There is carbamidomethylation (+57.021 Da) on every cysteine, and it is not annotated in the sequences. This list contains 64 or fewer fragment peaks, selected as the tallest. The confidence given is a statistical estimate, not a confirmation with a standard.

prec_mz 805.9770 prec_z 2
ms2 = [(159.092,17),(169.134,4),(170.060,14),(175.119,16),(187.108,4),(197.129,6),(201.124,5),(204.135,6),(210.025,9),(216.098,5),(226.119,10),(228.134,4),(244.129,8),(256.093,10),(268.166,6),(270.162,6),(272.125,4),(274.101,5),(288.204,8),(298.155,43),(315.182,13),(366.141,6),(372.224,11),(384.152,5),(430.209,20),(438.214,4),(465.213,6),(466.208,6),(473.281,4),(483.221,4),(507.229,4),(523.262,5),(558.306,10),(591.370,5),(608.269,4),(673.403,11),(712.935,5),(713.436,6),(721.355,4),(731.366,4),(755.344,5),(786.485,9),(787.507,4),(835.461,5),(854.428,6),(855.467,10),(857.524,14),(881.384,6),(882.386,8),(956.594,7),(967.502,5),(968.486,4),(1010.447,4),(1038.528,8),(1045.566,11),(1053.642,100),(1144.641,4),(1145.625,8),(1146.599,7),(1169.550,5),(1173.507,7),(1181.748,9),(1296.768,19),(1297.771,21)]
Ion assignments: 159.092: imm. W | 169.134: int. PV-CO | 175.119: y1 | 197.129: int. PV | 201.124: int. LS | 228.134: int. VQ | 244.129: int. KD | 268.166: int. PVA | 298.155: b2-NH3 | 315.182: b2 | 372.224: int. KDK | 430.209: b3 | 473.281: y4 | 558.306: b4 | 591.370: y11 2+ | 673.403: y6 | 712.935: y13 2+ | 713.436: y13 2+ isotope | 786.485: y7 | 857.524: y8 | 956.594: y9 | 1053.642: y10 | 1181.748: y11 | 1296.768: y12 | 1297.771: y12 isotope
Putative peptide: WKDKPVALSIVQAR
Estimated confidence: 99%
Modifications: none; Formula: C74H123N21O19; Calculated mass: 1609.9304 Da; Precursor error: +5.6 ppm; Matched intensity: 61%; Cleavages seen: 10 of 13; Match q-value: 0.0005; Precursor neutral mass: 1609.939 Da

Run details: For digestion, trypsin was used. Instrument used: Q Exactive.